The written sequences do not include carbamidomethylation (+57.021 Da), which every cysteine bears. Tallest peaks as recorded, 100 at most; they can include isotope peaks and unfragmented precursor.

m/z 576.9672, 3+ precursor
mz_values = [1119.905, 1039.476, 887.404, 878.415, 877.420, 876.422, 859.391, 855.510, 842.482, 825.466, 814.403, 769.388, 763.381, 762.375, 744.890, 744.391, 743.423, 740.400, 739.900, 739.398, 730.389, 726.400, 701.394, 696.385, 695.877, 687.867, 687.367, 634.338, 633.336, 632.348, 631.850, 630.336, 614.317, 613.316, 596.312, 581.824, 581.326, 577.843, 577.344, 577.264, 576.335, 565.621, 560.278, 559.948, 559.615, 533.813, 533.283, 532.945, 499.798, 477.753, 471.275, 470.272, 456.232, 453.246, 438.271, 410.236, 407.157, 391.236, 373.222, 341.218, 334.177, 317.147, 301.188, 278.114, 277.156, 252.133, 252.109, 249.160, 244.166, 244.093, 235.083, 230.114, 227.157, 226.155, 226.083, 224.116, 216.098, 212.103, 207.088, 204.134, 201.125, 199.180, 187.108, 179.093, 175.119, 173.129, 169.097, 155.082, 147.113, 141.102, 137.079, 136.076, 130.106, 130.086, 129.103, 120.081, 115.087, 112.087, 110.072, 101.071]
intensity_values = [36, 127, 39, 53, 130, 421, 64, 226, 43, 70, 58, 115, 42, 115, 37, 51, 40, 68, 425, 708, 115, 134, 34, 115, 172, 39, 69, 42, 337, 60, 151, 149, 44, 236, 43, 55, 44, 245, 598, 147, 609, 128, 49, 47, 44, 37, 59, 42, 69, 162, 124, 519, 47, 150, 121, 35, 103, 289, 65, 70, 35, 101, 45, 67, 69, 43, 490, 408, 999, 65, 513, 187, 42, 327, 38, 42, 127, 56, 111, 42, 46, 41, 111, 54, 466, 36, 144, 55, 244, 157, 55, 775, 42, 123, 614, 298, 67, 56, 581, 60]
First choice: NHSQTYGVVIGGANRR
Estimated confidence: 99%
Alternative assignments: none
Monoisotopic mass: 1727.8816 Da; Precursor mass error: -1.0 ppm; Explained intensity: 37%; Backbone bonds with an ion: 9 of 15; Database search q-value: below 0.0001; Protein match: ATP-dependent RNA helicase has-1 (has-1, Q7S2N9); Position in protein: 205-220; Protein's organism: Neurospora crassa; Measured neutral mass: 1727.880 Da; Order not fixed by the main ion series: N1-H2, G7-V8, G11-R15
Interpreted peaks: 101.071 -> immonium Q, 110.072 -> immonium H, 112.087 -> immonium R-NH3, 136.076 -> immonium Y, 137.079 -> immonium Y+i, 175.119 -> y_1, 224.116 -> a_2, 235.083 -> b_2-NH3, 252.109 -> b_2, 317.147 -> int(SQT), 499.798 -> y_10(2+), 581.326 -> y_11(2+), 581.824 -> y_11(2+)+i, 613.316 -> y_6-NH3, 614.317 -> y_6-NH3+i, 630.336 -> y_6, 631.850 -> y_12(2+), 632.348 -> y_12(2+)+i, 687.367 -> y_13-NH3(2+), 687.867 -> y_13-NH3(2+)+i, 695.877 -> y_13(2+), 696.385 -> y_13(2+)+i, 726.400 -> y_7-NH3, 730.389 -> y_14-H2O(2+), 739.398 -> y_14(2+), 739.900 -> y_14(2+)+i, 740.400 -> y_14(2+)+2i, 743.423 -> y_7, 769.388 -> b_15-NH3(2+), 825.466 -> y_8-NH3, 842.482 -> y_8, 887.404 -> b_8

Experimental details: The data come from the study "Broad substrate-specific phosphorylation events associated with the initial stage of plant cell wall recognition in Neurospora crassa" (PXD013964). Taxonomy: Neurospora crassa. Sample conditions: strain: FGSC 2489; genotype: wild type; medium: Vogel's salts, pre-grown on 2% sucrose; treatment: D-galacturonic acid + L-rhamnose; dose: 1 mM each; time: 2 minute. The digest was prepared with trypsin. Spectra were acquired on Q Exactive.